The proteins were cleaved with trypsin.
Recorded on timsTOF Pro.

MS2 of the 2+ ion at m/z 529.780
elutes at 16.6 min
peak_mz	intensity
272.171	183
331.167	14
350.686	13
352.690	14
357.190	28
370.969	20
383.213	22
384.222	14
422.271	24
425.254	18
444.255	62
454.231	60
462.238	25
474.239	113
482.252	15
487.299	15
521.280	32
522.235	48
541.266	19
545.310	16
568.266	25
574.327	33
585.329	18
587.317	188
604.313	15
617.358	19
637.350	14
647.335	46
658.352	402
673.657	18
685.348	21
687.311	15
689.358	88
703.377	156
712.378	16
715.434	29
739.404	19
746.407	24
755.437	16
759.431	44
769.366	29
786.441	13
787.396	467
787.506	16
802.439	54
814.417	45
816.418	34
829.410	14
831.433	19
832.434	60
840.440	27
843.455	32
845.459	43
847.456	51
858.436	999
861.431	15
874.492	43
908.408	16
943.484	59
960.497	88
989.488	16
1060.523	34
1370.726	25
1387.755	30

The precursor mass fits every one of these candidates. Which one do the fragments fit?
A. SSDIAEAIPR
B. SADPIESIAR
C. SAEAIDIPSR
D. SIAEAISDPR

D fits best.

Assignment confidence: near certain, 99%
Explained peaks: 272.171 is y2, 474.239 is y4, 587.317 is y5, 658.352 is y6, 858.436 is y8, 585.329 is b6, 787.396 is b8, 840.440 is y8-H2O, 454.231 is b5-H2O, 769.366 is b8-H2O